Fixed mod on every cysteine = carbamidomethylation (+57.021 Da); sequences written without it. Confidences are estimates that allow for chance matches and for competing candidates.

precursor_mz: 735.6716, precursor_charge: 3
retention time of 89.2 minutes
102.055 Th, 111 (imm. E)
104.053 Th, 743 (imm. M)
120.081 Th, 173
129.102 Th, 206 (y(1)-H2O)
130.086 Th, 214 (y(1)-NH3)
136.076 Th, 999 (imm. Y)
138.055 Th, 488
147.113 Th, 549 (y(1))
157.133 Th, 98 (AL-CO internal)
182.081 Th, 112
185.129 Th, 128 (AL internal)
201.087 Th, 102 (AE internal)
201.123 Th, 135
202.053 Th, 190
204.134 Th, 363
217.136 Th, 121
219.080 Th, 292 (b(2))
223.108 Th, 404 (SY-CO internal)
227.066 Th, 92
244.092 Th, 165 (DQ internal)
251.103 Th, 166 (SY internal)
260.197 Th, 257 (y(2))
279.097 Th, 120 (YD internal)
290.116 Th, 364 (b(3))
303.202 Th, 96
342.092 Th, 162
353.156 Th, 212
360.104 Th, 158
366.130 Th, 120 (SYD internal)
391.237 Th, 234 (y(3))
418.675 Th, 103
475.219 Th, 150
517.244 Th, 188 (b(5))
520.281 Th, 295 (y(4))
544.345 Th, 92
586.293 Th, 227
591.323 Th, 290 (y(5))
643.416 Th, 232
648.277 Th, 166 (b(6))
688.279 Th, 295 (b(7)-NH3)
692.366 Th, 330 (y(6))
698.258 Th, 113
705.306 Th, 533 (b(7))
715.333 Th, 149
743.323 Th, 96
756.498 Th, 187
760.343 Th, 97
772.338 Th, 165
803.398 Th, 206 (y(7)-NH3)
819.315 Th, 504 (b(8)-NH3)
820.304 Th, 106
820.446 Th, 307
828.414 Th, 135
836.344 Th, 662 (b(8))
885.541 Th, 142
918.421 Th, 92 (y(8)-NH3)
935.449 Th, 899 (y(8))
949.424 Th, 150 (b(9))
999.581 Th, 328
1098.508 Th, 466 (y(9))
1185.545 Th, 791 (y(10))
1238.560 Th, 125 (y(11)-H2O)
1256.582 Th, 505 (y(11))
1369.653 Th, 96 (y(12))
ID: AM(+15.99)ALNMGMLASYDQTAEMLK
P(correct): 99%
Modifications: oxidation on M2
Error: -2.5 ppm
Matched intensity: 71%
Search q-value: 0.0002
Protein: Uncharacterized protein (AXG93_1615s1000, A0A176VUL2)
Protein's organism: Marchantia polymorpha
Neutral mass: 2203.993 Da
Likely co-fragmented peptide: EDDLNEIVQLVGK, 2+, precursor 736.39. Ions: 204.134: y(2) | 303.202: y(3) | 360.104: b(3) | 544.345: y(5) | 643.416: y(6) | 756.498: y(7) | 885.541: y(8) | 999.581: y(9)

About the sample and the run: The sample under study is from Marchantia polymorpha. The sample: run type: fraction series; material: thallus with rhizoids; pooled conditions: Tak-1, Tak-2, Mpfer-1, Mpmri-1; extract: strong cation exchange fractionation; fraction: SCX fraction 5. Proteins were cut into peptides with trypsin. Instrument = Q Exactive Plus; fragmentation = HCD.